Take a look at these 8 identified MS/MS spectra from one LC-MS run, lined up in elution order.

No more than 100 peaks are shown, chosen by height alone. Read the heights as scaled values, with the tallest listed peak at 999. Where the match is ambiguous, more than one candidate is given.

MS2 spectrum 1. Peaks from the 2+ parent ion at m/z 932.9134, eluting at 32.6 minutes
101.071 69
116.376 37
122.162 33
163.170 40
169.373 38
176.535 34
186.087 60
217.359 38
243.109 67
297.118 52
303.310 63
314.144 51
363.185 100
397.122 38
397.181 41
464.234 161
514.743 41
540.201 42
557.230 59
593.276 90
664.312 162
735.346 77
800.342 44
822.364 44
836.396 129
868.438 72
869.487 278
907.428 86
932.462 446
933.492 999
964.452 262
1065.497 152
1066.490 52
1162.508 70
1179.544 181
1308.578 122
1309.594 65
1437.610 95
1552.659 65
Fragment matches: y3 +SEK (363.19), y4 +T (464.23), y5 +E (593.28), y6 +A (664.31), y7 +A (735.35), y8 +T (836.40), y9 +A (907.43), y10 +G (964.45), y11 +T (1065.50), y12 +N (1179.54), y13 +E (1308.58), y14 +E (1437.61), b2 +AN (186.09), b3 +Q (314.14), b5 +NE (557.23), y12-NH3 (1162.51), b3-NH3 (297.12), b5-NH3 (540.20), NQ internal (243.11), imm Q (101.07)
Suggested sequence: ANQNEENTGATAAETSEK 99%
Mass error: +2.1 ppm; Intensity explained: 46%; Bonds covered: 14 of 17

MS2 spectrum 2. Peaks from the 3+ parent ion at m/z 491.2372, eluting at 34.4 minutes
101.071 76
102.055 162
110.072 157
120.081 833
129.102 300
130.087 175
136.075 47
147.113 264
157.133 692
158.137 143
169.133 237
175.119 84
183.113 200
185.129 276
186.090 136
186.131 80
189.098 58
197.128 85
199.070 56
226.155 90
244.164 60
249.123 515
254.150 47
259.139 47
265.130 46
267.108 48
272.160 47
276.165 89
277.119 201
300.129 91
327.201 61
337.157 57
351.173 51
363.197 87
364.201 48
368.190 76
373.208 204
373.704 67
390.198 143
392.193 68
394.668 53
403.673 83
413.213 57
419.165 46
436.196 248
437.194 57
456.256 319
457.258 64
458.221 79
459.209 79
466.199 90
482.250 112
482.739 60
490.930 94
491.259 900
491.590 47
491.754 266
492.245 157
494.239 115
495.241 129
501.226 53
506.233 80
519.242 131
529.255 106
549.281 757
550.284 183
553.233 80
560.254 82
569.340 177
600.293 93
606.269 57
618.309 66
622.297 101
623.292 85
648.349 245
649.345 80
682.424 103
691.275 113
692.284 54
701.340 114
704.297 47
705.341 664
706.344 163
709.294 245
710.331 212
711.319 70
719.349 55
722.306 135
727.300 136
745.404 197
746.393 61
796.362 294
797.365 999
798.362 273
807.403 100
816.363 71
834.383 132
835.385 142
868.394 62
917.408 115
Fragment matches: y1 +R (175.12), y2 +T (276.17), y3 +C(cam) (436.20), y4 +L (549.28), y5 +V (648.35), y6 +P (745.40), y6++ (373.21), b3 +AQH (337.16), b4 +E (466.20), b5 +S (553.23), b5++ (277.12), b7 +SS (727.30), y2-NH3 (259.14), y3-NH3 (419.17), y9-NH3++ (495.24), b7-H2O (709.29), b8-H2O++ (403.67), imm Q (101.07), imm E (102.06), imm H (110.07), y4 13C (550.28)
Suggested sequence: AQHESSSPVLC(cam)TR 99%
Mass error: +0.8 ppm; Intensity explained: 22%; Bonds covered: 9 of 12

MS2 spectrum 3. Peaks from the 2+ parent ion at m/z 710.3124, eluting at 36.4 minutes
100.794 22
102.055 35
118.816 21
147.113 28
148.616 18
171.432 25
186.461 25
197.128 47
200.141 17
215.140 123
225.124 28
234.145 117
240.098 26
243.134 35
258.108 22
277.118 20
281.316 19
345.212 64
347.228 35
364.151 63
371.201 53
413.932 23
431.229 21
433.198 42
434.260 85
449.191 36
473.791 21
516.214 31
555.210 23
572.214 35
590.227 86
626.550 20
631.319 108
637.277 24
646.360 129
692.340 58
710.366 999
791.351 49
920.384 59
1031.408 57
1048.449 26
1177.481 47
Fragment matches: y1 +K (147.11), y2 +S (234.15), y3 +H (371.20), y5 +PY (631.32), y6 +C(cam) (791.35), y7 +E (920.38), y8 +Q (1048.45), y9 +E (1177.48), b2 +EL (243.13), y8-NH3++ (516.21), y10-NH3++ (637.28), b2-H2O (225.12), b8-H2O (1031.41), a1 (102.06), a2 (215.14), EQ-H2O internal (240.10), EQ internal (258.11)
Suggested sequence: ELEQEC(cam)PYHSK 99%
Mass error: -2.4 ppm; Intensity explained: 31%; Bonds covered: 8 of 10

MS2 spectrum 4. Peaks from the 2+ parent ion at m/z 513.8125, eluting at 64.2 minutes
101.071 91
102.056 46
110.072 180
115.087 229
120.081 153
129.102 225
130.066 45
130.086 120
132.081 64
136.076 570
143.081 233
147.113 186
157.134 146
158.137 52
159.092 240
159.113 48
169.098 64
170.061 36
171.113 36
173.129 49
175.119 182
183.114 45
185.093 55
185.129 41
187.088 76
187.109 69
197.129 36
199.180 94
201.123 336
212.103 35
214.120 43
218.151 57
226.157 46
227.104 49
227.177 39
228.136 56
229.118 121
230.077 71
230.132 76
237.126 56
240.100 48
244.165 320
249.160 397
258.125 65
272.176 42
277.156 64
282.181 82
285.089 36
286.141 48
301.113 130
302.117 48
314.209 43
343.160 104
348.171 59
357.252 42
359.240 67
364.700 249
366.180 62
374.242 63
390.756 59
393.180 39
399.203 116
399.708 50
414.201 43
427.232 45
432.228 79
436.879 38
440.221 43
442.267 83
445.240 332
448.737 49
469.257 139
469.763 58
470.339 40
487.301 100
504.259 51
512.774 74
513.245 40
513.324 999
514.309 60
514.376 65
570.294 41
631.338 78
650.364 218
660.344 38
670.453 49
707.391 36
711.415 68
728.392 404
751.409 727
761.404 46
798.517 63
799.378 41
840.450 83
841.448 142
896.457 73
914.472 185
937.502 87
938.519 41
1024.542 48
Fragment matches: y1 +K (147.11), y2 +P (244.17), y3 +I (357.25), y4 +L (470.34), y6 +TV (670.45), y7 +Q (798.52), b2 +VE (229.12), y1-H2O (129.10), y1-NH3 (130.09), y2-H2O (226.16), y7-H2O++ (390.76), b4-H2O (440.22), a2 (201.12), imm Q (101.07), imm E (102.06)
Suggested sequence: VEQTVLIPK 90%
Mass error: -1.6 ppm; Intensity explained: 16%; Bonds covered: 6 of 8

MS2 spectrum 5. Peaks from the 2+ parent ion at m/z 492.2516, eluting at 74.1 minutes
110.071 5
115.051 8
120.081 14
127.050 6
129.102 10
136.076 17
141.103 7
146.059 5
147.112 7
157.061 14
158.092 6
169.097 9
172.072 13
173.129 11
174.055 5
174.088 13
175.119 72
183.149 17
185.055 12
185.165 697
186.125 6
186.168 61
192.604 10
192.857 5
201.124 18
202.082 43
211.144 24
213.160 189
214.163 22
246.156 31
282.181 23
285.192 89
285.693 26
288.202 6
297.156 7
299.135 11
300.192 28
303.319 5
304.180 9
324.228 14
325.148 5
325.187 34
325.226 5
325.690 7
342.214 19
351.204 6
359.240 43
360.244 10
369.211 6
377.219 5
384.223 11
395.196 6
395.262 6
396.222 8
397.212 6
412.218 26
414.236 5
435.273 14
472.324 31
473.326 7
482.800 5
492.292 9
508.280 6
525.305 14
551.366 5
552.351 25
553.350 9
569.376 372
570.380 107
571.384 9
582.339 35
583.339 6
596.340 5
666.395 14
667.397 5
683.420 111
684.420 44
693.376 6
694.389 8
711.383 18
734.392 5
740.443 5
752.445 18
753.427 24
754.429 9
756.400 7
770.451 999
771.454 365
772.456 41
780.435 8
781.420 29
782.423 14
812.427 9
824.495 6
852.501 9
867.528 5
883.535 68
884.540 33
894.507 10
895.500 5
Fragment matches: y1 +R (175.12), y2 +I (288.20), y3 +F (435.27), y4 +F (582.34), y5 +E (711.38), y6 +T (812.43), b2 +GN (172.07), y1-NH3 (158.09), y5-H2O (693.38), imm F (120.08), y4 13C (583.34)
Suggested sequence: GNTEFFIR 90%
Mass error: +1.4 ppm; Intensity explained: 5%; Bonds covered: 6 of 7

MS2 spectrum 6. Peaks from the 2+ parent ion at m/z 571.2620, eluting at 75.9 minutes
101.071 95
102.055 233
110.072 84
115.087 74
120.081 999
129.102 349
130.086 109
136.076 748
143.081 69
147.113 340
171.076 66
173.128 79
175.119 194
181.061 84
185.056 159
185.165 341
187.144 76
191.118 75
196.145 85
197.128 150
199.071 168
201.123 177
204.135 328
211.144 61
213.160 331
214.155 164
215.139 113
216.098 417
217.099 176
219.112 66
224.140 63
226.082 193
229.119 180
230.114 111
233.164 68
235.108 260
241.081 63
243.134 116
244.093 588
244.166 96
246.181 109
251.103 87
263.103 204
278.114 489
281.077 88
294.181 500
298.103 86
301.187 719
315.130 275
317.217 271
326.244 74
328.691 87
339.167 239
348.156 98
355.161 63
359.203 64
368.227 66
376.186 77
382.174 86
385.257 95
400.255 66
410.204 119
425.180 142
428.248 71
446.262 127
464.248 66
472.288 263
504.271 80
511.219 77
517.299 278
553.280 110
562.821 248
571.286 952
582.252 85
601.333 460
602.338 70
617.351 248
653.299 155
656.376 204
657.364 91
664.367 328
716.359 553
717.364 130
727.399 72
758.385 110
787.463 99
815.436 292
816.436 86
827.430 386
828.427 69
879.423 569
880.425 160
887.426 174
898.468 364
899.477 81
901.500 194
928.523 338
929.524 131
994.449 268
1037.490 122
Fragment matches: y1 +R (175.12), y3 +PL (385.26), y4 +S (472.29), y5 +E (601.33), y6 +D (716.36), y7 +Y (879.42), y8 +D (994.45), b2 +FD (263.10), y3-NH3 (368.23), a2 (235.11), imm E (102.06), imm F (120.08), imm Y (136.08), y5 13C (602.34), y6 13C (717.36), y7 13C (880.43)
Suggested sequence: FDYDESPLR 99%
Mass error: +0.6 ppm; Intensity explained: 26%; Bonds covered: 7 of 8

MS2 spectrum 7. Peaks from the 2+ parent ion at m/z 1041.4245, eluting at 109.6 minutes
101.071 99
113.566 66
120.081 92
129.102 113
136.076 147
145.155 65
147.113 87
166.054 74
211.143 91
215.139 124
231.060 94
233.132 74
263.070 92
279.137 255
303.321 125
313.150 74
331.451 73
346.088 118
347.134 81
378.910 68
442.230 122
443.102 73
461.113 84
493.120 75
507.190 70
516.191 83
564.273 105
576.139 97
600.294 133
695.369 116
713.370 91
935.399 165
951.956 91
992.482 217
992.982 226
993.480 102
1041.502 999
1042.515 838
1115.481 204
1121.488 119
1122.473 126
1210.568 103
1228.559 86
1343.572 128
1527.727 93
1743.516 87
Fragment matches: y2 +M(ox)I (279.14), b4 (313.15), b7 +SLS (600.29), b8 +I (713.37), b12 (1115.48), b13 +I (1228.56), b14 +D (1343.57), y2-CH4SO (215.14), b8-H2O (695.37), b13-H2O (1210.57), DDD internal (346.09), DDDD internal (461.11), DDDM(ox) internal (493.12)
Suggested sequence: APGSSLSIGDDDIDDDDDM(ox)I 90%
Mass error: +3.7 ppm; Intensity explained: 24%; Bonds covered: 7 of 19

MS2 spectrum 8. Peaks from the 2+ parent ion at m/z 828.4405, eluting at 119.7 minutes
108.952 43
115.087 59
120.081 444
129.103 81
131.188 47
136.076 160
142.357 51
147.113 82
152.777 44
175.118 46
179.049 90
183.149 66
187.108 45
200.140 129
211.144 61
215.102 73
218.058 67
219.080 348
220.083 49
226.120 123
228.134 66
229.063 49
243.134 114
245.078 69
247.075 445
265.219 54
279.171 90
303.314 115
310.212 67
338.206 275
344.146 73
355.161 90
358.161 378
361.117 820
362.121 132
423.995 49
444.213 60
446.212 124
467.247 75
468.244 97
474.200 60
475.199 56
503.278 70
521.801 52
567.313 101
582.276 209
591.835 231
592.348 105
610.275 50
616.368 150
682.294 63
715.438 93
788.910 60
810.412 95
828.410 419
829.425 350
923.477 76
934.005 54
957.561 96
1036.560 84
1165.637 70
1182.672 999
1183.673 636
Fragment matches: y1 +K (147.11), y4 +ENI (503.28), y5 +L (616.37), y6 +V (715.44), y8 +EL (957.56), y10 +PQ (1182.67), y10++ (591.84), b2 +DM (247.08), b3 +N (361.12), b4 +I (474.20), y1-H2O (129.10), y10-NH3 (1165.64), b2-H2O (229.06), b6-NH3 (682.29), a2 (219.08), IP-CO internal (183.15), NI-CO internal (200.14), IP internal (211.14), PQ internal (226.12), NI internal (228.13), EL internal (243.13), PQE internal (355.16), IPQE internal (468.24), PQELV internal (567.31), a2 13C (220.08), b3 13C (362.12), y10 13C (1183.67)
Suggested sequence: DMNIPQELVLENIK 99%
Mass error: +3.9 ppm; Intensity explained: 56%; Bonds covered: 8 of 13

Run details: Protease: trypsin. MS2 fragmentation method: HCD.